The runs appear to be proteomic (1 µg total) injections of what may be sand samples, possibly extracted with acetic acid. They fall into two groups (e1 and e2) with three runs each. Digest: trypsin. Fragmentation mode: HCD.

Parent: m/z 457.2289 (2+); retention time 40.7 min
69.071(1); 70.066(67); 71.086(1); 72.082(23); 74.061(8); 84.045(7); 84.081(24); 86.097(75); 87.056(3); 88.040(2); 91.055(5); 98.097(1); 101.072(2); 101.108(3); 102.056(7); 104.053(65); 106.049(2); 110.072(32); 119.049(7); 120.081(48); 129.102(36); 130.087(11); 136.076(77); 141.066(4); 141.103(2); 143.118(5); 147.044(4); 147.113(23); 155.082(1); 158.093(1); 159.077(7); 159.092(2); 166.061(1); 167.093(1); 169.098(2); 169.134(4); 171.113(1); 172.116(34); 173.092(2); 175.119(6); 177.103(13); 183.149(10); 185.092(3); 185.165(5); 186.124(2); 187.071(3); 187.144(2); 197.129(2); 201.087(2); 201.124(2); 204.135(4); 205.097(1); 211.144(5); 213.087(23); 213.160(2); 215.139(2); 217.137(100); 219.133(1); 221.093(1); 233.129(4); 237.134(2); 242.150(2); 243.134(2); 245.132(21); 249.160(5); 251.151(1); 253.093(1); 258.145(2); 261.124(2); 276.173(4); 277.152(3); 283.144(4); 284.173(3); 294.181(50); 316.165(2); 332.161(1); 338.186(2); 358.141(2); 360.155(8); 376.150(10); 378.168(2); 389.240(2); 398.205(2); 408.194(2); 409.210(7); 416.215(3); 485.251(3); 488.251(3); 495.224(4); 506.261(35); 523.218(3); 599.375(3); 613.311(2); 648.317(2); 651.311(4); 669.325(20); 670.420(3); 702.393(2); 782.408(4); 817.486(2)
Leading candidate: MLYPDFK
Match probability: 0.99
Elemental formula: C44H64N8O11S
Theoretical neutral mass: 912.4415 Da
Bond coverage: 6 of 6
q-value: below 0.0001
Neutral mass: 912.443 Da
Matched peaks: 70.066 -> imm(P); 84.081 -> imm(K-NH3); 86.097 -> imm(L/I); 88.040 -> imm(D); 101.108 -> imm(K); 104.053 -> imm(M); 120.081 -> imm(F); 129.102 -> y1-H2O; 130.087 -> y1-NH3; 136.076 -> imm(Y); 147.113 -> y1; 185.092 -> internal PD-CO; 213.087 -> internal PD; 217.137 -> a2; 233.129 -> internal YP-CO; 245.132 -> b2; 261.124 -> internal YP; 276.173 -> y2-H2O; 277.152 -> y2-NH3; 294.181 -> y2; 360.155 -> internal PDF; 376.150 -> internal YPD; 408.194 -> b3; 409.210 -> y3; 488.251 -> y4-H2O; 506.261 -> y4; 523.218 -> internal YPDF; 651.311 -> y5-H2O; 669.325 -> y5; 782.408 -> y6